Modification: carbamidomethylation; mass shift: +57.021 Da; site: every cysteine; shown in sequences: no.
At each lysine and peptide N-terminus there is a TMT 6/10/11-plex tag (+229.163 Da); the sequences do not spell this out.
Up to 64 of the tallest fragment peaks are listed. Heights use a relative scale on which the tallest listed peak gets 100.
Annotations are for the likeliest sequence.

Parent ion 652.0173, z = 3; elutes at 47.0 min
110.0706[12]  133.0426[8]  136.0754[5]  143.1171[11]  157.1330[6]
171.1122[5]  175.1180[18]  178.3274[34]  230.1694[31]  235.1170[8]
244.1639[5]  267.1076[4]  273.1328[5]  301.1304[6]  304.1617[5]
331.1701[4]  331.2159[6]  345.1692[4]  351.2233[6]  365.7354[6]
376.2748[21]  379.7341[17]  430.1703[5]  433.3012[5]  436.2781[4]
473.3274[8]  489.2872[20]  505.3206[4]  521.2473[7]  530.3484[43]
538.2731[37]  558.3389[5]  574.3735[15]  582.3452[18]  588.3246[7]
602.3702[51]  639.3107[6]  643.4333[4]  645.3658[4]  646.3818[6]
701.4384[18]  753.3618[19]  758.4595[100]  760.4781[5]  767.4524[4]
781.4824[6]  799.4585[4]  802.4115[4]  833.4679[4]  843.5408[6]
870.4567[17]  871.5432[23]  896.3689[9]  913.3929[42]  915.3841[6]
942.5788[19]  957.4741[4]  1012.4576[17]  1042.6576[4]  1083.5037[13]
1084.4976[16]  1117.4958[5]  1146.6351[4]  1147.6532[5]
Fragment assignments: 175.1180 y1 +R | 304.1617 y2 +E | 538.2731 y4 +PH | 753.3618 y6 +NT | 913.3929 y7 +C | 1012.4576 y8 +V | 1083.5037 y9 +A | 331.2159 b1 +T | 489.2872 b3 +TG | 602.3702 b4 +L | 701.4384 b5 +V | 758.4595 b6 +G | 871.5432 b7 +L | 942.5788 b8 +A | 521.2473 y4-NH3 | 896.3689 y7-NH3 | 574.3735 a4 | 143.1171 internal GL-CO | 171.1122 internal GL | 235.1170 internal PH | 267.1076 internal HE | 110.0706 imm. H | 133.0426 imm. C(cam) | 230.1694 cleaved tag | 1084.4976 y9 13C
Call: TTGLVGLAVCNTPHER
Probability correct: 99%
Also possible: none
PTMs: only the fixed ones
Molecular formula: C80[13C]4H141N24[15N]O26S
Error: -0.2 ppm
Bond coverage: 12 of 15
Protein: NADH dehydrogenase [ubiquinone] 1 alpha subcomplex subunit 5 (NDUFA5, Q16718)
Taxon: Homo sapiens
Precursor neutral mass: 1953.030 Da
Order not fixed by the main ion series: T2-G3, N11-T12, P13-H14

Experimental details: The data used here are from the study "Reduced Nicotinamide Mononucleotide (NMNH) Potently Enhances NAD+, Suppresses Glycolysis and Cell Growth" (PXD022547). Organism(s): Homo sapiens. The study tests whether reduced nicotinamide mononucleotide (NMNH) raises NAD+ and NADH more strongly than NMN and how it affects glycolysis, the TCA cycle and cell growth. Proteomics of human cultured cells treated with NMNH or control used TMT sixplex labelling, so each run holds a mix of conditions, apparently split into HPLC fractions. Experimental condition: material: cultured cells. Enzyme used for proteolysis: trypsin. How were the spectra acquired? On Orbitrap Fusion Lumos, using HCD.